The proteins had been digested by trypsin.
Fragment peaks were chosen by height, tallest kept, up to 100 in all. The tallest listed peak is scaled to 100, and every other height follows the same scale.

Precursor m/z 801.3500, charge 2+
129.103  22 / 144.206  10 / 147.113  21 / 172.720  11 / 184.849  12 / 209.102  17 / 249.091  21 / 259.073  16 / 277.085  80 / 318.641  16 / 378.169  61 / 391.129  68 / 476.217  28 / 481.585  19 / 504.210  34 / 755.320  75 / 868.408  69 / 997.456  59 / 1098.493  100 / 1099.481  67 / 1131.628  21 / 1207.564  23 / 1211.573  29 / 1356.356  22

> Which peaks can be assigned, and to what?
y1 at 147.11 | y6 at 755.32 | y7 at 868.41 | y8 at 997.46 | y9 at 1098.49 | y10 at 1211.57 | b2 at 277.09 | b3 at 391.13 | b4 at 504.21 | y1-H2O at 129.10 | b2-H2O at 259.07 | a2 at 249.09 | a4 at 476.22

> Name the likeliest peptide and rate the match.
1. M(ox)ENITEIC(cam)YNGNK: 0.99

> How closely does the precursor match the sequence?
The expected m/z is 801.3503, making the error -0.4 ppm.

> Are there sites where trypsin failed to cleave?
Missed sites: 0.

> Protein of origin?
Cag pathogenicity island protein virB11 (virB11, A0A2Z5W9D4, Helicobacter pylori), residues 42 to 54; number of other genes with the same peptide: 4.

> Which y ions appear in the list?
y1, y6, y7, y8, y9 and y10.